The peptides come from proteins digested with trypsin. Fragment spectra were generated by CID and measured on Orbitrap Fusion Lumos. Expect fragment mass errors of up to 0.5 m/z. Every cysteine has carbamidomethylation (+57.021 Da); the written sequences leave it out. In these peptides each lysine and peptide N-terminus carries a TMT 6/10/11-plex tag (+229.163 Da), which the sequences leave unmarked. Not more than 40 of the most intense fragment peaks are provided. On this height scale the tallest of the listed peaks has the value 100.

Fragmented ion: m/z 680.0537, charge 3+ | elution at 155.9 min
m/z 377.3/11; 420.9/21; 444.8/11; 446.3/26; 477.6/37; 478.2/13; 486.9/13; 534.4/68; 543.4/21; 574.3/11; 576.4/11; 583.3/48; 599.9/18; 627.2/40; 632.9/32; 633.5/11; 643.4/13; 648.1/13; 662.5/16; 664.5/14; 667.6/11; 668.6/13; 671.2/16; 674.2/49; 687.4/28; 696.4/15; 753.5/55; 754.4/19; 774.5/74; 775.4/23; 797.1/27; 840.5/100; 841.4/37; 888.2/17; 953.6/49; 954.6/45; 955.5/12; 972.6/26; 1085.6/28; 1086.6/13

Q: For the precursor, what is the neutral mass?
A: 2037.139 Da, found by subtracting 1.00728 from the m/z and multiplying the difference by 3.

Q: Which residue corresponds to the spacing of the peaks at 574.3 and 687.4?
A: Peak-to-peak difference 113.1; matches leucine or isoleucine (L/I), residue mass 113.1.

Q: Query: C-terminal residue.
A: Arginine, written R.

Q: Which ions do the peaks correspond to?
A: y4 446.3 | y5 +H 583.3 | y6 +L 696.4 | y7 +G 753.5 | y7^2+ 377.3 | y8^2+ +S 420.9 | y9 +I 953.6 | y9^2+ 477.6 | y12^2+ +PTI 632.9 | b3 +DQT 574.3 | b4 +L 687.4 | b5 +S 774.5 | b7 +PT 972.6 | b7^2+ 486.9 | b8 +I 1085.6 | b8^2+ 543.4 | b9^2+ +I 599.9 | b10^2+ +S 643.4 | b13^2+ +GLH 797.1 | b15-H2O^2+ 888.2 | y8 or b14^2+ 840.5 | p-H2O^3+ 674.2 | y7 iso1 754.4 | b5 iso1 775.4 | b8 iso1 1086.6

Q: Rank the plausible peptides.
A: DQTLSPTIISGLHSIAR, probability 0.99

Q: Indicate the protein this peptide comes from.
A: Protein transport protein Sec31A (Sec31a, Q9Z2Q1), residues 1188 to 1204.

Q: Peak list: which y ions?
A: y4, y5, y6, y7, y8, y9 and y12.